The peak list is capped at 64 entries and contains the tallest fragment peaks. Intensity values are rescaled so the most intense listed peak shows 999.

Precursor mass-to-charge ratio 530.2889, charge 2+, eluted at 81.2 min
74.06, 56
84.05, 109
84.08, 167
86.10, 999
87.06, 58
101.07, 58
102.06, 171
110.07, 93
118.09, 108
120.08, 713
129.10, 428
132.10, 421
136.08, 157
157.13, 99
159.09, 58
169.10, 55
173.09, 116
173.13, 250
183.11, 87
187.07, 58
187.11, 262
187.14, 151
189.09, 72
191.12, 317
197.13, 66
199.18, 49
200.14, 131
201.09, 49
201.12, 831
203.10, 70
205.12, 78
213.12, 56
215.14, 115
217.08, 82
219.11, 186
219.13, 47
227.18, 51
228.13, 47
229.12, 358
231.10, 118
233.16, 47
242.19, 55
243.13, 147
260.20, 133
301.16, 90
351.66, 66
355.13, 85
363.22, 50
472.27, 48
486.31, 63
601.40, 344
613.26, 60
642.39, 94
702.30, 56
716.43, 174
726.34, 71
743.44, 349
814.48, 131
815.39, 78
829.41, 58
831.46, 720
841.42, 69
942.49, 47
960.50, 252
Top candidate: VEDDSRLLL, 99%
Calculated mass: 1058.5608 Da; Protein: Chromodomain-helicase-DNA-binding protein 2 (CHD2, O14647); Protein positions: 1263-1271; Taxon: Homo sapiens; Measured neutral mass: 1058.563 Da; Order not fixed by the main ion series: S5-R6
Ion assignments: 132.10 y1+; 601.40 y5+; 716.43 y6+; 831.46 y7+; 960.50 y8+; 229.12 b2+; 702.30 b6+; 351.66 b6++; 815.39 b7+; 227.18 y2-H2O+; 942.49 y8-H2O+; 201.12 a2+; 84.05 imm(E-H2O); 86.10 imm(L/I); 102.06 imm(E)

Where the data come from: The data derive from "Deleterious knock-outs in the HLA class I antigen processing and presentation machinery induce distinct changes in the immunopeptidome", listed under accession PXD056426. Biological source: Homo sapiens. Recorded for this sample: strain: HAP1; material: cultured cells; extract: HLA class I immunopeptides (W6/32 immunoprecipitation). The analysis was done without digesting the sample with a protease. The fragmentation method was HCD, and the measurements were made on Q Exactive HF.